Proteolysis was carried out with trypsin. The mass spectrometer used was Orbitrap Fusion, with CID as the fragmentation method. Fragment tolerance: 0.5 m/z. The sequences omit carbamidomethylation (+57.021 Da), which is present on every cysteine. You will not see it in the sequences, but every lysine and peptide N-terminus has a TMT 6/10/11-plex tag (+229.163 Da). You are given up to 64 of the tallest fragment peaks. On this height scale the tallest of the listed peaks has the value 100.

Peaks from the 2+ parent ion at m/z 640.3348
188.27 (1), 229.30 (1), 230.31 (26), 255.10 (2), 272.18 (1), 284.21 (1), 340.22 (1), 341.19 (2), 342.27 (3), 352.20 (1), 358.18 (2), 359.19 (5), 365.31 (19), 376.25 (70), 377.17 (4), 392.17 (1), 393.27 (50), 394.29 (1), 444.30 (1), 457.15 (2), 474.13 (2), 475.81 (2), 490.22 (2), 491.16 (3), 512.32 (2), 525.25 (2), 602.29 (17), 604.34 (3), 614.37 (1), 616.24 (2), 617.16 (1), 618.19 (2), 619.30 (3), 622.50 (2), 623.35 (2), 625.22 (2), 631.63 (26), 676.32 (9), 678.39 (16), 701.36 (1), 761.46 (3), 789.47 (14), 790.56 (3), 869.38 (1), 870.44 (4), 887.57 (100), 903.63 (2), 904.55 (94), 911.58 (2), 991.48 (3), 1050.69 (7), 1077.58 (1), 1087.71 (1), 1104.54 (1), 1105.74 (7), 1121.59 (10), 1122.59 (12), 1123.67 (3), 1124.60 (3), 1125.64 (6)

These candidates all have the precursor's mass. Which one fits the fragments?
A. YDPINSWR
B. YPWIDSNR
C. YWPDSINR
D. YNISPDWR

Option B. For the b and y ions, the match counts are 4 for A, 12 for B, 8 for C and 5 for D.

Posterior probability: 99%
What each peak is: 359.19 (y3-NH3), 365.31 (a1), 376.25 (y3), 377.17 (y3 isotope), 393.27 (b1), 394.29 (b1 isotope), 474.13 (y4-NH3), 491.16 (y4), 604.34 (y5), 631.63 (precursor-H2O++), 676.32 (b3), 761.46 (a4), 789.47 (b4), 870.44 (y7-NH3), 887.57 (y7), 904.55 (b5), 991.48 (b6), 1105.74 (b7)